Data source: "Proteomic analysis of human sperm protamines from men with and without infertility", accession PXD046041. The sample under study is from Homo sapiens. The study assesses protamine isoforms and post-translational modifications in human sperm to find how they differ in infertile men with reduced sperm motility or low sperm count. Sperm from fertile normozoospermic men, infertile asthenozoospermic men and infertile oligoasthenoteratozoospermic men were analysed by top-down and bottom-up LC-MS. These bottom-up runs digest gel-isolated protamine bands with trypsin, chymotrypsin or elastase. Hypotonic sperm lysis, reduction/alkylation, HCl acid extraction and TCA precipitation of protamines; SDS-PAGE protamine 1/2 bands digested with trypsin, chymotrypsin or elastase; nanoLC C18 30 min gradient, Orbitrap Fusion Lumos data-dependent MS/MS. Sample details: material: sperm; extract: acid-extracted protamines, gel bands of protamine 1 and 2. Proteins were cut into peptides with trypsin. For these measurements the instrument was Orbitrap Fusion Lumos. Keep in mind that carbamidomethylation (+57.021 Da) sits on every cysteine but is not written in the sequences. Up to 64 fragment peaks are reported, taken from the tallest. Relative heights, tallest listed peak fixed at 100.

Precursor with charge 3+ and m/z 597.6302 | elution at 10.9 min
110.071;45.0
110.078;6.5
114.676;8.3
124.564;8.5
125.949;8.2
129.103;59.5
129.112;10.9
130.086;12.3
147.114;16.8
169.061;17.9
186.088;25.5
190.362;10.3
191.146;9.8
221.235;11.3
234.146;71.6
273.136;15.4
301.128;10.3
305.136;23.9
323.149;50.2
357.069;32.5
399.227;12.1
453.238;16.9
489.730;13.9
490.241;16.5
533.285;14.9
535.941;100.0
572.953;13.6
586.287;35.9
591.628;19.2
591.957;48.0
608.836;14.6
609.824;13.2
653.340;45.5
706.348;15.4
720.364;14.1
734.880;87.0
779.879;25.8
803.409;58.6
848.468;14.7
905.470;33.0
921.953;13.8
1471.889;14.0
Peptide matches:
#1 GQHYSGQKGKQQTESK (99%)
PTMs: none | Calculated mass: 1789.8707 Da | Error: -1.1 ppm | Intensity explained: 73% | Bond coverage: 8 of 15 | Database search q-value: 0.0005 | Species: Homo sapiens
Ions assigned: {"147.114": "y1 +K", "234.146": "y2 +S", "720.364": "y6", "905.470": "y8 +GK", "453.238": "y8(2+)", "609.824": "y11(2+) +GQK", "653.340": "y12(2+) +S", "734.880": "y13(2+) +Y", "803.409": "y14(2+) +H", "535.941": "y14(3+)", "186.088": "b2 +GQ", "323.149": "b3 +H", "129.103": "y1-H2O", "130.086": "y1-NH3", "169.061": "b2-NH3", "305.136": "b3-H2O", "706.348": "b13-NH3(2+)", "591.628": "precursor-H2O(3+)", "591.957": "precursor-NH3(3+)", "273.136": "HY-CO internal", "301.128": "HY internal", "110.071": "H immonium"}